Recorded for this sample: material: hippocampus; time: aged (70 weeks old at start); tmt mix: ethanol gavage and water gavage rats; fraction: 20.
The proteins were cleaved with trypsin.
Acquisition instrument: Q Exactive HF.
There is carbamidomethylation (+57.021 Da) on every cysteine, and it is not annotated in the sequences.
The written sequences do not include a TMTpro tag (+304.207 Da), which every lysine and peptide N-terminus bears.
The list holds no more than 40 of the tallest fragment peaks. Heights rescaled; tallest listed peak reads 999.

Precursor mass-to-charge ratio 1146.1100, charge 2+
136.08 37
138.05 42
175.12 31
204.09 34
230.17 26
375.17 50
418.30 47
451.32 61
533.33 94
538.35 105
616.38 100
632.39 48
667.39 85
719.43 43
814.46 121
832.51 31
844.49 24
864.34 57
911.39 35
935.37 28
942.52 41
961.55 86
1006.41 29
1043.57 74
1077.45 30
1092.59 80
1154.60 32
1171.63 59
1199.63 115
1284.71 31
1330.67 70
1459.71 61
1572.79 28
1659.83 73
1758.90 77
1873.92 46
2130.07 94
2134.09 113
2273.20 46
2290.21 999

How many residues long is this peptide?
The peptide has 17 residues.

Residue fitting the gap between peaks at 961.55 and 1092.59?
Gap: 131.04 | Match: methionine (M) | Residue mass: 131.04

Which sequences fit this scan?
- LDVSIEMPEELDISQLR | very strong

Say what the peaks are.
175.12 (y1 +R), 616.38 (y5), 844.49 (y7 +LD), 1199.63 (y10 +PEE), 1330.67 (y11 +M), 1459.71 (y12 +E), 1572.79 (y13 +I), 1659.83 (y14 +S), 1758.90 (y15 +V), 1873.92 (y16 +D), 418.30 (b1 +L), 533.33 (b2 +D), 632.39 (b3 +V), 719.43 (b4 +S), 832.51 (b5 +I), 961.55 (b6 +E), 1092.59 (b7 +M), 1171.63 (b8-H2O)

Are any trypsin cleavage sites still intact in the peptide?
No, none.

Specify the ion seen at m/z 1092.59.
The peak at m/z 1092.59 belongs to b7, i.e. the first 7 residues (LDVSIEM), charge 1+.